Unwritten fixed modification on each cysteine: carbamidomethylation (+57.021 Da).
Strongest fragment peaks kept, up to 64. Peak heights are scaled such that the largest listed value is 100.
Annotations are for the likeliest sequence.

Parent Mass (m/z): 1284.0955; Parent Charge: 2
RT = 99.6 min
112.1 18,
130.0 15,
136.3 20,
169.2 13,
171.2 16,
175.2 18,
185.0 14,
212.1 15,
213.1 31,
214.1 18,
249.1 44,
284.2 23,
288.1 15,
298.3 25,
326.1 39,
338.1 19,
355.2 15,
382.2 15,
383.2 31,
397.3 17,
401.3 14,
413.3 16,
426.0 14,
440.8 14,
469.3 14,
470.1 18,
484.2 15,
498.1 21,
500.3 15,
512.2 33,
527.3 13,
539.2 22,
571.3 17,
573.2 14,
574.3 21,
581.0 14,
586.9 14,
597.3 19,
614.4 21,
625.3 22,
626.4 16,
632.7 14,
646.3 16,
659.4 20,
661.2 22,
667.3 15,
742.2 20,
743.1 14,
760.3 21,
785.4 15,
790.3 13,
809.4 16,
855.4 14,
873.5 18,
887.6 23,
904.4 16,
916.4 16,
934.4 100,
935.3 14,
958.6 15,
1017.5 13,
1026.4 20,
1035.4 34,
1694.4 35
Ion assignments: 175.2 y1, 249.1 b2, 338.1 y2, 574.3 b5, 597.3 y4-NH3, 614.4 y4, 742.2 b7-H2O, 760.3 b7, 855.4 b8-H2O, 873.5 b8, 904.4 y14++
Candidate peptides: {"TM(+15.99)PDIGELPDYGPFEQFYLYR": "moderate"}

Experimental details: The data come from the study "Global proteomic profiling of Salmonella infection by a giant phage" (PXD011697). Sample organism: Salmonella phage SPN3US. Recorded for this sample: material: cells; medium: M9CA medium with glucose. Digestion: trypsin. Run on Orbitrap Fusion Lumos. Low-resolution MS/MS; allow 0.5 m/z on fragment masses.